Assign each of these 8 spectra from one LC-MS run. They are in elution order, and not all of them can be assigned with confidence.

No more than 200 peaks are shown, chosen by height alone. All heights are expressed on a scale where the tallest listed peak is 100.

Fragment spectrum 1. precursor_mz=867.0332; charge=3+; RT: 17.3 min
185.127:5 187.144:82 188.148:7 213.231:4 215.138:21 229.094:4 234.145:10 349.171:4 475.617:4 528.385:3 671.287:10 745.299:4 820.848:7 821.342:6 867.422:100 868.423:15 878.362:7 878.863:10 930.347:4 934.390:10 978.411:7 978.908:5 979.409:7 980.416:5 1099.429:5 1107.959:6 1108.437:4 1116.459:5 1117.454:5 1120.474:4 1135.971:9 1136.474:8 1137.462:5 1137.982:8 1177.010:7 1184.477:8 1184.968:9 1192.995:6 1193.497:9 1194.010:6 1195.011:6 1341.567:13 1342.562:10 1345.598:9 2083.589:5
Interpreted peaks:
234.145 y(2)
349.171 y(3)
1116.459 y(10)
1341.567 y(12)
671.287 y(12)(2+)
820.848 y(15)(2+)
878.362 y(16)(2+)
1135.971 y(22)(2+)
1192.995 y(23)(2+)
215.138 b(2)
1099.429 y(10)-17
1184.477 y(23)-17(2+)
187.144 a(2)
229.094 int NGG
188.148 a(2) M+1
821.342 y(15)(2+) M+1
878.863 y(16)(2+) M+1
1117.454 y(10) M+1
1136.474 y(22)(2+) M+1
1184.968 y(23)-17(2+) M+1
1193.497 y(23)(2+) M+1
1342.562 y(12) M+1
ID: TLNGGSDAQDGNQPQHNGESNEDSK 90%
Precursor mass error: -1.4 ppm; Explained intensity: 52%; Order not shown by the fragments: T1-L2, G4-Q9, G11-Q13, P14-Q15, H16-E22, S24-K25

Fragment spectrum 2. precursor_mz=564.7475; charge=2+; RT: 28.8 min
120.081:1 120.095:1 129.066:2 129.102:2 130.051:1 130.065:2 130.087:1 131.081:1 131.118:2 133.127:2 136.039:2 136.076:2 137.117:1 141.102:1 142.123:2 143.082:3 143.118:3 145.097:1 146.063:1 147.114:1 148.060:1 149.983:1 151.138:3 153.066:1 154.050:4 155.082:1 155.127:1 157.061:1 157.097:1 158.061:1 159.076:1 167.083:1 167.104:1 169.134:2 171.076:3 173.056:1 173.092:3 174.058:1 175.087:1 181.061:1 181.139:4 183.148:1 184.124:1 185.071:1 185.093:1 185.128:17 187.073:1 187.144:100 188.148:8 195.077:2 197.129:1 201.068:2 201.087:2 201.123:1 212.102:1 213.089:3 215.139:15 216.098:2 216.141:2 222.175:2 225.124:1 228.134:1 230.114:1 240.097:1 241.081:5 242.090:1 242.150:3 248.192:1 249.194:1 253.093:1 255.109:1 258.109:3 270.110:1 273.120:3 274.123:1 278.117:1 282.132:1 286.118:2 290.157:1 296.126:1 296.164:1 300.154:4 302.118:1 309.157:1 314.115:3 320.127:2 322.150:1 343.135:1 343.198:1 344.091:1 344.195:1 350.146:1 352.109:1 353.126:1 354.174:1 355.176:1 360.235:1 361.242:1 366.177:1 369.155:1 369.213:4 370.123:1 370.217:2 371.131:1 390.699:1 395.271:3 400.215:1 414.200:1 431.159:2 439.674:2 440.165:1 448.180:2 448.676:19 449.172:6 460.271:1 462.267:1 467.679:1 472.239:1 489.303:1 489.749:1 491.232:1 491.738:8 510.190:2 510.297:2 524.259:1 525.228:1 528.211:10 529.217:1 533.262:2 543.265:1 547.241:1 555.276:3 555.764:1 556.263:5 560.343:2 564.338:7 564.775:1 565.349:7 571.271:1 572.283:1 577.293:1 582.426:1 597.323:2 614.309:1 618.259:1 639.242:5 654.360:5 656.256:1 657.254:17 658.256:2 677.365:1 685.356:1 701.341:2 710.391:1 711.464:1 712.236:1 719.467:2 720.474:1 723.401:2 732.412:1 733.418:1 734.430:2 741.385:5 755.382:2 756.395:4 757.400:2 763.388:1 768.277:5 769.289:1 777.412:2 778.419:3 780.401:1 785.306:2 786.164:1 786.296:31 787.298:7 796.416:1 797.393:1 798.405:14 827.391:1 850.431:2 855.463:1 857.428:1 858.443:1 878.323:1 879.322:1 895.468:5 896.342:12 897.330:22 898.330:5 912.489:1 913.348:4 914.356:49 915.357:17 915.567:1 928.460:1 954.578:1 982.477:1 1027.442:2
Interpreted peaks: no assignments
ID: unknown

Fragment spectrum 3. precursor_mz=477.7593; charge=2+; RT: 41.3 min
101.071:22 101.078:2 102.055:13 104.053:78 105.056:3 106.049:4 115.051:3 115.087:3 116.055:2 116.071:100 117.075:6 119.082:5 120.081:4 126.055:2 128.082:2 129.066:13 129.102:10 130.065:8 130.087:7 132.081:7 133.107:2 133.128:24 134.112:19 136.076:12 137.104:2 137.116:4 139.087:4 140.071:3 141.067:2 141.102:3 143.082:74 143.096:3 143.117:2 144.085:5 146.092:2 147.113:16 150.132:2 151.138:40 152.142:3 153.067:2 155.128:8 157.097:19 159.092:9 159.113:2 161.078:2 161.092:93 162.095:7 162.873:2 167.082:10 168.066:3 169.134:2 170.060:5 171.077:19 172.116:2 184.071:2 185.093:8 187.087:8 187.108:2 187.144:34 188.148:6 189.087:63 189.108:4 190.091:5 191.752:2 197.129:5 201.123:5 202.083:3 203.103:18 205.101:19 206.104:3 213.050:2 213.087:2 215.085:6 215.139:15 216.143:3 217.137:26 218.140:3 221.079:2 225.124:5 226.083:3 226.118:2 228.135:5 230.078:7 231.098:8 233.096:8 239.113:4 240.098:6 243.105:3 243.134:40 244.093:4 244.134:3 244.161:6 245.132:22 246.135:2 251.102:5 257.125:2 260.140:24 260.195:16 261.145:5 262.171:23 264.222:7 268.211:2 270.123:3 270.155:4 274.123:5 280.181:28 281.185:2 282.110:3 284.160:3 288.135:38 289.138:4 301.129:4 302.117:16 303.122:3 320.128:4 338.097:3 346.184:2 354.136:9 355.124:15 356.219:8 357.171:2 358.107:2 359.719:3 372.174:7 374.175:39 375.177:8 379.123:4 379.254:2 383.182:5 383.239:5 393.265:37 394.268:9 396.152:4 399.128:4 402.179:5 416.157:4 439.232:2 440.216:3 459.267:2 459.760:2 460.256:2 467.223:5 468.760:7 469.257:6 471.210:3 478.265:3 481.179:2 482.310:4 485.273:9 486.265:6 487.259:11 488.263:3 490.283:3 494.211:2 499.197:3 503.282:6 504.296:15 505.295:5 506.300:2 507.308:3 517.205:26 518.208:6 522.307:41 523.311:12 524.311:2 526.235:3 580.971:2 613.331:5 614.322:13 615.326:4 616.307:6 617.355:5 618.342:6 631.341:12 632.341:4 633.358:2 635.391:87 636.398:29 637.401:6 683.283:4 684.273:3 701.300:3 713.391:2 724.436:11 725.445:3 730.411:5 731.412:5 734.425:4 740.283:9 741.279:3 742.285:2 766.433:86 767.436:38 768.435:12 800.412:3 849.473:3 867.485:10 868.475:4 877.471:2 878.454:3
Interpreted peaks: no assignments
ID: no peptide assigned

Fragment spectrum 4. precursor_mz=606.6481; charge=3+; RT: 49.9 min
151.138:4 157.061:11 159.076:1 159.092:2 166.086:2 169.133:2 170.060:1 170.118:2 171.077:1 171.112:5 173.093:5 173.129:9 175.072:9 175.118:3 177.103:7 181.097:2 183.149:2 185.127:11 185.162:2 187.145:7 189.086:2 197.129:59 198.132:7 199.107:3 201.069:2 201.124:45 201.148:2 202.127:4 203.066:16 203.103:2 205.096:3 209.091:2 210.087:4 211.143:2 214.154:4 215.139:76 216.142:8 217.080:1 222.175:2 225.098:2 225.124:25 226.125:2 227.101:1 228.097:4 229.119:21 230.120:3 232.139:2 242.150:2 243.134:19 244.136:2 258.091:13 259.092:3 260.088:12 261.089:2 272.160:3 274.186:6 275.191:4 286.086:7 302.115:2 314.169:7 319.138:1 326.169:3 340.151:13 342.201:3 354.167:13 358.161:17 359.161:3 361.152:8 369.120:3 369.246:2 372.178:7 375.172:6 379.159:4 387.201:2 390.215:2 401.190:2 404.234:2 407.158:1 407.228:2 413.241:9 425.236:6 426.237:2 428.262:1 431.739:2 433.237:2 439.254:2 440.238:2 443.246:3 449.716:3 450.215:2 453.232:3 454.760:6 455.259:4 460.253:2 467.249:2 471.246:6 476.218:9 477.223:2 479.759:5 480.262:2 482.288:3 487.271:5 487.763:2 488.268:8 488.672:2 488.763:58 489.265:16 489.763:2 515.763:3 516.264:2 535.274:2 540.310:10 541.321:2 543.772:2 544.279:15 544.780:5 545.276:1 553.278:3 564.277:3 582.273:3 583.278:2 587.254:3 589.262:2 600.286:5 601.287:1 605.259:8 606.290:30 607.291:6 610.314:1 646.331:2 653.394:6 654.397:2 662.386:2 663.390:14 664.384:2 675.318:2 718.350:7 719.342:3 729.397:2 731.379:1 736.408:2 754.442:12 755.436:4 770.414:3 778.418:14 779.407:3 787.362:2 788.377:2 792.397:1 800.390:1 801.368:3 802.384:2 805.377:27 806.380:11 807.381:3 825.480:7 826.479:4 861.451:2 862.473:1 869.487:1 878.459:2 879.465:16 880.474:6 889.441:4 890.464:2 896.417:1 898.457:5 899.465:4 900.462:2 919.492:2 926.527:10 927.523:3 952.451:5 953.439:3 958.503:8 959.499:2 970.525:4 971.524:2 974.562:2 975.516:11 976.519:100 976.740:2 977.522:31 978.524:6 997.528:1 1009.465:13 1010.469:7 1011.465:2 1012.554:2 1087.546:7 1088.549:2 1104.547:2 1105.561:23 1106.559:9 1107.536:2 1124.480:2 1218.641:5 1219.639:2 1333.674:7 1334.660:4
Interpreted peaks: no assignments
ID: unknown

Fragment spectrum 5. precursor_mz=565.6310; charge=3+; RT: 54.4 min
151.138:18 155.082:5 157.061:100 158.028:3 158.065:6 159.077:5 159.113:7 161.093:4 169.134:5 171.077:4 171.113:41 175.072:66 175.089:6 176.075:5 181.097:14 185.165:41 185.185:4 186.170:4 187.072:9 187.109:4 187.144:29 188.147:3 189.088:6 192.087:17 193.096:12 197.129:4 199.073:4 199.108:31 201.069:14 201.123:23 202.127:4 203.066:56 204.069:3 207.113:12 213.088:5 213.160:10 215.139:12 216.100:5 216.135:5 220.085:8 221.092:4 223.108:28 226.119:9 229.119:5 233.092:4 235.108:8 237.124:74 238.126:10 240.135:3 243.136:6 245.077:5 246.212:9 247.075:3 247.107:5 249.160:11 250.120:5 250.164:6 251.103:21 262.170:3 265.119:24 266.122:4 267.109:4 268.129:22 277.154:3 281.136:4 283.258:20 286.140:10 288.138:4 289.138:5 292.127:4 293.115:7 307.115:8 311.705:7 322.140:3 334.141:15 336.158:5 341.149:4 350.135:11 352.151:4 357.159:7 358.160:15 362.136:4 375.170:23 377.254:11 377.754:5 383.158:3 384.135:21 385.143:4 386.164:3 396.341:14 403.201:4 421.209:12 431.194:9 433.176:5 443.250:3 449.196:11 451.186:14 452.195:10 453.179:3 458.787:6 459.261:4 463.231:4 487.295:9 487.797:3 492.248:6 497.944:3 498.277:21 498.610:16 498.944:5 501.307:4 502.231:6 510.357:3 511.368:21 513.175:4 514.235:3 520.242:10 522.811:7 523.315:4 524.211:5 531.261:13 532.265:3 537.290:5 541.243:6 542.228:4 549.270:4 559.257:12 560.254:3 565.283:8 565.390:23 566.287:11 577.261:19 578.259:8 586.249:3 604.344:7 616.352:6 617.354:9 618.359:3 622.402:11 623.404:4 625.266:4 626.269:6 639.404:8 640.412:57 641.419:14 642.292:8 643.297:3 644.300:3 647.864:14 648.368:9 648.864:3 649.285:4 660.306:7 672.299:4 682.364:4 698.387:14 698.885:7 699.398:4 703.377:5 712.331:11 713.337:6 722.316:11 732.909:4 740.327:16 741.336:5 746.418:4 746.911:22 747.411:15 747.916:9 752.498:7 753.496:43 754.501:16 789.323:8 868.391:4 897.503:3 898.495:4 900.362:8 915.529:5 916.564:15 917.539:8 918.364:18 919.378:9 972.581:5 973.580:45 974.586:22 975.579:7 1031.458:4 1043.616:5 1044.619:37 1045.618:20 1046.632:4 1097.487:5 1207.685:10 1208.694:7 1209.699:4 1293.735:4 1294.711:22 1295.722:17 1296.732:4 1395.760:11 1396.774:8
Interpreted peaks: no assignments
ID: unknown

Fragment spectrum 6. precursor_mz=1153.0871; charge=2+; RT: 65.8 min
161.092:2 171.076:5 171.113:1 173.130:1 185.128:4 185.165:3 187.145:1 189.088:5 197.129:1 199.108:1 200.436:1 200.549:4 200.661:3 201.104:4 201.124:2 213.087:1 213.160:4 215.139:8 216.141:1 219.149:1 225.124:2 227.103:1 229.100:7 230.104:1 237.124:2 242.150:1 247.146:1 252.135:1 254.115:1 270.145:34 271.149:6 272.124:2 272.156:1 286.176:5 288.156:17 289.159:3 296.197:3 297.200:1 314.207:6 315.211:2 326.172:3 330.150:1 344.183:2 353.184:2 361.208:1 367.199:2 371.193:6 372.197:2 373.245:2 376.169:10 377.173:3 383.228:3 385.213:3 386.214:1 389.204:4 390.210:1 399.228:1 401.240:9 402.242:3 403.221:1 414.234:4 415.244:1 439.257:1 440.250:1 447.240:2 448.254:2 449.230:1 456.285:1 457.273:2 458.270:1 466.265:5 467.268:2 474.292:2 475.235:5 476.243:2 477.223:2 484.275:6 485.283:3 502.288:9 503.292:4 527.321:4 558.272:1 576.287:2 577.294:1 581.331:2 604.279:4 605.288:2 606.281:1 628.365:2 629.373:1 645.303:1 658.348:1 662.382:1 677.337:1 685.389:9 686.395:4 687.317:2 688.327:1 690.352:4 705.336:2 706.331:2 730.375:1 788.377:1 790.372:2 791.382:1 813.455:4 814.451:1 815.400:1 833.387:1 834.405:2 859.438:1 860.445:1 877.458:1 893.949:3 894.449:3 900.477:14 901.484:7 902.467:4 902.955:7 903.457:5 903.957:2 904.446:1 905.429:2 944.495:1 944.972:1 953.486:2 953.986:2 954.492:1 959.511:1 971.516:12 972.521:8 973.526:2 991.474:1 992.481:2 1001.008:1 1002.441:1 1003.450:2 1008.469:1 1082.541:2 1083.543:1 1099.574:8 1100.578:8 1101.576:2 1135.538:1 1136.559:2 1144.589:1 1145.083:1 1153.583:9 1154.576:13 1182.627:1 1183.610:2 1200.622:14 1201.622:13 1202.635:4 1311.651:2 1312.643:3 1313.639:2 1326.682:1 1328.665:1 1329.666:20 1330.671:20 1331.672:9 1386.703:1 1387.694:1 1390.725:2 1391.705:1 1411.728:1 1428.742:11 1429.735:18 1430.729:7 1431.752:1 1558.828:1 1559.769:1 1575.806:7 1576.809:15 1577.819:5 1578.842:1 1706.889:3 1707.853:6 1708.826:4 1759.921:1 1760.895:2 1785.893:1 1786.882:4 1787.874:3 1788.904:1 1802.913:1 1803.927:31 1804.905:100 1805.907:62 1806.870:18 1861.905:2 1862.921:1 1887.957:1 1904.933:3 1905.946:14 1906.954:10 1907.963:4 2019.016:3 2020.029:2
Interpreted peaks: no assignments
ID: no peptide assigned

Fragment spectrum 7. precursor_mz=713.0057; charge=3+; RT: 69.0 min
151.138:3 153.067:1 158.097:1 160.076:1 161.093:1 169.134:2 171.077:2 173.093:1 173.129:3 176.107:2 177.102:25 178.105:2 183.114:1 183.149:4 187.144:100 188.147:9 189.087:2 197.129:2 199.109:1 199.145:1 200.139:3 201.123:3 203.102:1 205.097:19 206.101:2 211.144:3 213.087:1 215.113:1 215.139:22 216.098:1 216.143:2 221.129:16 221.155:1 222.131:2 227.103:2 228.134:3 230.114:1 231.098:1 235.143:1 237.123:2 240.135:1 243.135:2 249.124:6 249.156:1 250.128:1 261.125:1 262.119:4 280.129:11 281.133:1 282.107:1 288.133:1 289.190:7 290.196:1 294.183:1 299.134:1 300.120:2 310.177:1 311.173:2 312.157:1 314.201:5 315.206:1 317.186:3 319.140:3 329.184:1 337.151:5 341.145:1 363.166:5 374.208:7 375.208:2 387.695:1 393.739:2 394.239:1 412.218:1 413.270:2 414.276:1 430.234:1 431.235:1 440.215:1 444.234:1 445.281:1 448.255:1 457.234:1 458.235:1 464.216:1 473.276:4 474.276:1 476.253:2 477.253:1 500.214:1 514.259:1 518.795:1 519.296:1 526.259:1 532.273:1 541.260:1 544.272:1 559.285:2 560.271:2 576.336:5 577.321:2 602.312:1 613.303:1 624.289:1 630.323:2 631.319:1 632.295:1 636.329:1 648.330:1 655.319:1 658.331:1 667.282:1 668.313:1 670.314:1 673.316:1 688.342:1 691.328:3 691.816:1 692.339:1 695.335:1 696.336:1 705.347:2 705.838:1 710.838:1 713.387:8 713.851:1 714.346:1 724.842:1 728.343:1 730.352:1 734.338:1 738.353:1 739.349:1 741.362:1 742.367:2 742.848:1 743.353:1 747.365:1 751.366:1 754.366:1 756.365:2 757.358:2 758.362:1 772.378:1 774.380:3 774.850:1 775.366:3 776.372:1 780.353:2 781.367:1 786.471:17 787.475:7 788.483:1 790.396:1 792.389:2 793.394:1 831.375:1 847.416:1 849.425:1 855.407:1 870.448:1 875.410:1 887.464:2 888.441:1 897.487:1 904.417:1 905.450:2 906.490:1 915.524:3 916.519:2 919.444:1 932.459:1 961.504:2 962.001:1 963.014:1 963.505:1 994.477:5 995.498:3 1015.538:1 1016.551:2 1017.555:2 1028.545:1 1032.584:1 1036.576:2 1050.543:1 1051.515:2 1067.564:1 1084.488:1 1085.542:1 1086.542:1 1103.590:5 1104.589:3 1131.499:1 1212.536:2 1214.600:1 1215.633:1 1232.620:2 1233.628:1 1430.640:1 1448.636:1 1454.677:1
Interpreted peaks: no assignments
ID: unknown

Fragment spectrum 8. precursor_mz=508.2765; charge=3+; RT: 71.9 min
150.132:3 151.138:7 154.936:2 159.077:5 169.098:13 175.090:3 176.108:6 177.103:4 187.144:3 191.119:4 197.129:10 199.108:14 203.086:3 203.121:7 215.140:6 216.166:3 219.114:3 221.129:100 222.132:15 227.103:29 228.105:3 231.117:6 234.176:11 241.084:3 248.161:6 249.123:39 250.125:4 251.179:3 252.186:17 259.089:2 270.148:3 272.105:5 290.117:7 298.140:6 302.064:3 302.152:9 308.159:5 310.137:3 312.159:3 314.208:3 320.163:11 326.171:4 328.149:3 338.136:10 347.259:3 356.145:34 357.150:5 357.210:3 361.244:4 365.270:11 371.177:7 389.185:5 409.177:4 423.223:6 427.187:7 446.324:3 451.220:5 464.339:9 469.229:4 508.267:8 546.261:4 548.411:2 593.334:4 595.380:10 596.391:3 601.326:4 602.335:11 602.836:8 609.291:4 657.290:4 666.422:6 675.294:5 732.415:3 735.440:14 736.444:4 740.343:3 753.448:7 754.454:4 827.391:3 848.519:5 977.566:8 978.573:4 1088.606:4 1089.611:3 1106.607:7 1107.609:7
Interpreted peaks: no assignments
ID: unidentified

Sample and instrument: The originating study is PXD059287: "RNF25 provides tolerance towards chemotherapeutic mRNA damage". The sample was taken from Homo sapiens. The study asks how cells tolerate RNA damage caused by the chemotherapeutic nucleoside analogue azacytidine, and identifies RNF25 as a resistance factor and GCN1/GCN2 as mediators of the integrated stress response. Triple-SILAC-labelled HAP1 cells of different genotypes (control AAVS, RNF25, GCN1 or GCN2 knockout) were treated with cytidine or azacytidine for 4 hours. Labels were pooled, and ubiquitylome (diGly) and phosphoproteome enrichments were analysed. Conditions of this sample: strain: HAP1; material: cells; dose: 5 µM; time: 4 hours; extract: diGly (ubiquitin remnant) peptide enrichment. Protein digestion was performed with trypsin. The measurements used Q Exactive Plus as the mass spectrometer and HCD for fragmentation.